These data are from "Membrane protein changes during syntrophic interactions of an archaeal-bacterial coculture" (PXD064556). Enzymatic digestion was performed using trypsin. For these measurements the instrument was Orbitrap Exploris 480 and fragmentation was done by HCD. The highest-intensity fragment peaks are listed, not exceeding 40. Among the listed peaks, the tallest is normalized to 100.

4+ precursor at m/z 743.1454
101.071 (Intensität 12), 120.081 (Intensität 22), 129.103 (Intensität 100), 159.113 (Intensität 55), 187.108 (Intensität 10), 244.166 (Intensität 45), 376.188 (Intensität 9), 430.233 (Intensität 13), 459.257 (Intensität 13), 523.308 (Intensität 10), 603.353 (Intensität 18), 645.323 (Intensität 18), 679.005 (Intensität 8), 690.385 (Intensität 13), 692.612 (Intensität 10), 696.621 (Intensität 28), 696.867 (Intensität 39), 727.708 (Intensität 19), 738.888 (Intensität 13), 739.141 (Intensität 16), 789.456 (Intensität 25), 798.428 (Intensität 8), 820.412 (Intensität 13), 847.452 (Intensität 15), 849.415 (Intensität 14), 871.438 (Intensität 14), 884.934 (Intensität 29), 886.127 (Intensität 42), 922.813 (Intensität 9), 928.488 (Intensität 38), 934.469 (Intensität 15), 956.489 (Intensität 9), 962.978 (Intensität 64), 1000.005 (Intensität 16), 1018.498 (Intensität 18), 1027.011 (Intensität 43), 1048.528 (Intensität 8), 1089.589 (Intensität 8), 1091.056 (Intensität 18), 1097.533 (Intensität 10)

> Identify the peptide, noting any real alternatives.
SVKDFLVKQGVEASRLDTFGFGESQPK
Estimated confidence: near certain

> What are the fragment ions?
y2 (244.166); y4 (459.257); y6 (645.323); y8 (849.415); y10 (1097.533); y15^2+ (820.412); y16^2+ (884.934); y17^2+ (934.469); y18^2+ (962.978); y19^2+ (1027.011); y20^2+ (1091.056); y20^3+ (727.708); y22^3+ (798.428); y23^3+ (847.452); y25^3+ (928.488); y25^4+ (696.621); b2 (187.108); b4 (430.233); b6 (690.385); b7 (789.456); b9^2+ (523.308); b20^2+ (1089.589); y1-18 (129.103); y19-17^2+ (1018.498); a2 (159.113); precursor-17^4+ (738.888); internal-DFL (376.188); imm. Q (101.071); imm. F (120.081); y25^4+ isotope (696.867); precursor-17^4+ isotope (739.141)